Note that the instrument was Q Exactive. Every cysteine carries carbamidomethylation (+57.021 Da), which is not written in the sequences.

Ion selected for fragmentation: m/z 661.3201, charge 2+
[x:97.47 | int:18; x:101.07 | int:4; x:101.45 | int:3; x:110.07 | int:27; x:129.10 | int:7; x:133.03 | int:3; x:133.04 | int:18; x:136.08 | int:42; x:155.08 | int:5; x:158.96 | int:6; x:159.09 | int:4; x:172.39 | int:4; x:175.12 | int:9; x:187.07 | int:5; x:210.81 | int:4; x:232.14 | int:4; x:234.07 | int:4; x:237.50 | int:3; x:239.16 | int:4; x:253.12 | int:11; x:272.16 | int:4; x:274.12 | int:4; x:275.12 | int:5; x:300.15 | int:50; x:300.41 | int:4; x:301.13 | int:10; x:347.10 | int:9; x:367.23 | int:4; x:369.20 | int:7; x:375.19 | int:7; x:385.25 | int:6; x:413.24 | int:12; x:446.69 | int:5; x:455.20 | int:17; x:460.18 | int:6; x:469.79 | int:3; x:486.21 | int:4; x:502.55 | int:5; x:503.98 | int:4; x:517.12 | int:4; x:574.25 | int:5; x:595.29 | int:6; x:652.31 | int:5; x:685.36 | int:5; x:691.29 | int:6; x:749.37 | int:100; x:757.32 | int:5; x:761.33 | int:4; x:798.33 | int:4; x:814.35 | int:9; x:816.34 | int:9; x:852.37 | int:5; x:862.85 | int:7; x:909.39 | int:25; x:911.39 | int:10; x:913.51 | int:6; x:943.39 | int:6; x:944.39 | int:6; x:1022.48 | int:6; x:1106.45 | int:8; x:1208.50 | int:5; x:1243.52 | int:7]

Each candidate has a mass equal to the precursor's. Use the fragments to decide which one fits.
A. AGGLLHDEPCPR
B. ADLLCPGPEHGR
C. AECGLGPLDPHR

Candidate B: ADLLCPGPEHGR.

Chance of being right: 99%
Fragment ions: imm H (110.07) | imm C(cam) (133.04) | internal-PG (155.08) | y1 (175.12) | b2 (187.07) | y2 (232.14) | a3 (272.16) | internal-LC (274.12) | b3 (300.15) | y3 (369.20) | y7++ (375.19) | a4 (385.25) | b4 (413.24) | y8-NH3++ (446.69) | y8++ (455.20) | y5 (595.29) | y6 (652.31) | y7 (749.37) | y8 (909.39) | y9 (1022.48)